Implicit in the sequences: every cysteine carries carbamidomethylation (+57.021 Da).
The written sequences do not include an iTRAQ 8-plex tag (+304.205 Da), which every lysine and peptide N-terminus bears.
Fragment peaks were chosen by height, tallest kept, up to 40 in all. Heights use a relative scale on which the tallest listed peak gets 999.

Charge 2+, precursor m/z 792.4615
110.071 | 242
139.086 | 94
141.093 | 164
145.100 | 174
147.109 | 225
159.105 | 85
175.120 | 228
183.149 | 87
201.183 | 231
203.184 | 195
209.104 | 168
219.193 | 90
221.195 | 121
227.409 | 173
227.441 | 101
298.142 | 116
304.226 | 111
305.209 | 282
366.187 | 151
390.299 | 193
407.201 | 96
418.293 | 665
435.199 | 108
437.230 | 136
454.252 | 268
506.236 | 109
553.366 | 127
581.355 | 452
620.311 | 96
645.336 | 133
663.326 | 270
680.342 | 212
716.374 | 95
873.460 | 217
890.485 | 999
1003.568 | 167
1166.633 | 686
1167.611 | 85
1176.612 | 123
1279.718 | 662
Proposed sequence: IYIPLPEAHAR - 0.99
Chemical formula: C67[13C]7H118N19[15N]O18
Precursor error: -3.4 ppm
Cleavages seen: 6 of 10
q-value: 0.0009
Organism: Capra hircus
Residues whose order the peaks leave open: P4-L5, P6-E7, A8-A10
Peak identities:
110.071 | 242 imm. H
139.086 | 94 ?
141.093 | 164 ?
145.100 | 174 ?
147.109 | 225 ?
159.105 | 85 ?
175.120 | 228 y1
183.149 | 87 ?
201.183 | 231 ?
203.184 | 195 ?
209.104 | 168 AH internal
219.193 | 90 ?
221.195 | 121 ?
227.409 | 173 ?
227.441 | 101 ?
298.142 | 116 PEA internal
304.226 | 111 ?
305.209 | 282 ?
366.187 | 151 y3-NH3
390.299 | 193 a1
407.201 | 96 ?
418.293 | 665 b1
435.199 | 108 PEAH internal
437.230 | 136 y4-NH3
454.252 | 268 y4
506.236 | 109 PEAHA internal
553.366 | 127 a2
581.355 | 452 b2
620.311 | 96 ?
645.336 | 133 PLPEAH internal
663.326 | 270 y6-NH3
680.342 | 212 y6
716.374 | 95 ?
873.460 | 217 y8-NH3
890.485 | 999 y8
1003.568 | 167 y9
1166.633 | 686 y10
1167.611 | 85 ?
1176.612 | 123 ?
1279.718 | 662 ?

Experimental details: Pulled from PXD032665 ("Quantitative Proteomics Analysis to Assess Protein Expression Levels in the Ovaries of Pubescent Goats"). The sample was prepared from Capra hircus. The sample: strain: Anhui white goat; material: ovary; itraq mix: prepubertal and pubertal ovaries. The protease used was trypsin. Note that the instrument was Q Exactive HF.